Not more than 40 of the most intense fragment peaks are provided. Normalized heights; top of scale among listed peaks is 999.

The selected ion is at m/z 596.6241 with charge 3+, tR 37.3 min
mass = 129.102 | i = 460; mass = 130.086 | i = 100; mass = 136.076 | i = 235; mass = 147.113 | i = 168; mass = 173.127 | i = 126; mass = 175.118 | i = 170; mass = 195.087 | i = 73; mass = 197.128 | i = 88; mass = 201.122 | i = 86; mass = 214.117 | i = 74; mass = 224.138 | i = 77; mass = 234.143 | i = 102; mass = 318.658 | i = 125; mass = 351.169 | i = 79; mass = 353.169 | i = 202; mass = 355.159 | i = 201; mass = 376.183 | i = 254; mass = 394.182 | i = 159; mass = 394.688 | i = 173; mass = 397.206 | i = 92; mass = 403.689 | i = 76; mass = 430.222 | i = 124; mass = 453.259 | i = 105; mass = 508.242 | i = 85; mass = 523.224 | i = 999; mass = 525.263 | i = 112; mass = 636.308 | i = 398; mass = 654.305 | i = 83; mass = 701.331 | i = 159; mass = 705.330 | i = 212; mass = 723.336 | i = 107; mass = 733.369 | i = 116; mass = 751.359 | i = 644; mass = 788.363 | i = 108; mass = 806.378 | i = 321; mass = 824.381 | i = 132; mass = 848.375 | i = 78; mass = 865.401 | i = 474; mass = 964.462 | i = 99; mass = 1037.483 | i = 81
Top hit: HGAGAEISTVNPEQYSK
Estimated confidence: almost certain, 99%
Mods: none; Elemental formula: C76H118N22O28; Calculated mass: 1786.8486 Da; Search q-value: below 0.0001; Residues the ladder does not order: H1-G2, A3-G4
Fragment assignments: [(129.102, "y1-H2O"), (130.086, "y1-NH3"), (136.076, "Imm-Y"), (147.113, "y1"), (173.127, "internal-IS-CO"), (195.087, "b2"), (201.122, "internal-IS"), (214.117, "internal-VN"), (234.143, "y2"), (318.658, "b7++"), (353.169, "b8-H2O++"), (355.159, "internal-PEQ"), (376.183, "y6++"), (394.182, "b5"), (397.206, "y3"), (403.689, "b9-H2O++"), (508.242, "y4-NH3"), (523.224, "b6"), (525.263, "y4"), (636.308, "b7"), (654.305, "y5"), (705.330, "b8-H2O"), (723.336, "b8"), (733.369, "y13++"), (751.359, "y6"), (806.378, "b9-H2O"), (824.381, "b9"), (848.375, "y7-NH3"), (865.401, "y7"), (964.462, "y8"), (1037.483, "b11")]

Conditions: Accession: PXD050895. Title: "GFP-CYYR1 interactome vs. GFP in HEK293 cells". Organism of origin: Homo sapiens. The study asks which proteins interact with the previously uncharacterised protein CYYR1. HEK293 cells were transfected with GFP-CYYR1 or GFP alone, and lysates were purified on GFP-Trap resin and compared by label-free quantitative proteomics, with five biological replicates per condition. Experimental condition: strain: HEK293; material: cell lysate; extract: GFP-Trap affinity pull-down. Digest: trypsin. These are HCD spectra acquired on Q Exactive HF-X.